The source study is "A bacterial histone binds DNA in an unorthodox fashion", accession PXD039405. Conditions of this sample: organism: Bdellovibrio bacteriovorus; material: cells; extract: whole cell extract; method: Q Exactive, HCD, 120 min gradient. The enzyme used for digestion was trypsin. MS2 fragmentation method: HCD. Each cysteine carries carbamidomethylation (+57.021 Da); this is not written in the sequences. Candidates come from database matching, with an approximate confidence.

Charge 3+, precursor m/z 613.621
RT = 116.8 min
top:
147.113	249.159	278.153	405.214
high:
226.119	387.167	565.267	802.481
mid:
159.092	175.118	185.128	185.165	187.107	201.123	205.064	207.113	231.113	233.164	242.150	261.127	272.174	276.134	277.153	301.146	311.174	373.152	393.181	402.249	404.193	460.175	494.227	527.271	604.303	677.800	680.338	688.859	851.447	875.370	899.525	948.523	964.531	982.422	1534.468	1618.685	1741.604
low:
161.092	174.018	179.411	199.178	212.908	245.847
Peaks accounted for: 147.113 -> y1, 242.150 -> int IQ, 249.159 -> a2, 261.127 -> y2-NH3, 276.134 -> int QF, 277.153 -> b2, 278.153 -> y2, 393.181 -> y3, 404.193 -> int QFQ, 405.214 -> b3, 494.227 -> y4, 565.267 -> y5, 680.338 -> b5, 875.370 -> y7, 982.422 -> y9-CH4SO
Likeliest peptide: YIQFQIGNYM[+15.9949]ATDMK [very high]
Molecular formula: C82H123N19O25S2
Monoisotopic mass: 1837.8379 Da
Bond coverage: 9 of 14
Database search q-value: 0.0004
Neutral mass: 1837.841 Da